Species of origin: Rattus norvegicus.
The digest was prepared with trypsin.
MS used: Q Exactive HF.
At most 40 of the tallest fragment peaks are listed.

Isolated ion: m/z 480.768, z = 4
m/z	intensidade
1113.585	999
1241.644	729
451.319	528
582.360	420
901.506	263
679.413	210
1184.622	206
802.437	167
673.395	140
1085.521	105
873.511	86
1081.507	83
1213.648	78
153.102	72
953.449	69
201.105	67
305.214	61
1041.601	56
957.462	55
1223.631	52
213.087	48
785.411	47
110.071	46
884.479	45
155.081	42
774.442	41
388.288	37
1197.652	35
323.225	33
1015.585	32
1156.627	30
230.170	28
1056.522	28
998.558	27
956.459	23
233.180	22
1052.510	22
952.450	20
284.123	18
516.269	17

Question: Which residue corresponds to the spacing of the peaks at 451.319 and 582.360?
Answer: With a residue mass of 131.040, methionine (M) matches the gap of 131.041.

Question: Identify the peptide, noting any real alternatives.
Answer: [TMTpro]-RPDEVPDAGPMK[TMTpro] (almost certain, 99%)

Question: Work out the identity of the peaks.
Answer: 155.08 -> internal GP, 213.09 -> internal PD, 284.12 -> internal PDA, 305.21 -> whole tag, 451.32 -> y1, 582.36 -> y2, 673.40 -> b3, 679.41 -> y3, 774.44 -> a4, 785.41 -> b4-NH3, 802.44 -> b4, 873.51 -> a5, 884.48 -> b5-NH3, 901.51 -> b5, 998.56 -> b6, 1113.59 -> b7, 1156.63 -> a8, 1184.62 -> b8, 1213.65 -> a9, 1223.63 -> b9-H2O, 1241.64 -> b9

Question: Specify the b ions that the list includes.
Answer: b3, b4, b5, b6, b7, b8 and b9.

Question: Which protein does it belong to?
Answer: Neuroplastin (Nptn, P97546), residues 364 to 375.

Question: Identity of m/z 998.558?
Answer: That peak, m/z 998.558, is b6: the first 6 residues (RPDEVP), charge 1+.

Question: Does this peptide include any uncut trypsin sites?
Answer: The peptide contains none.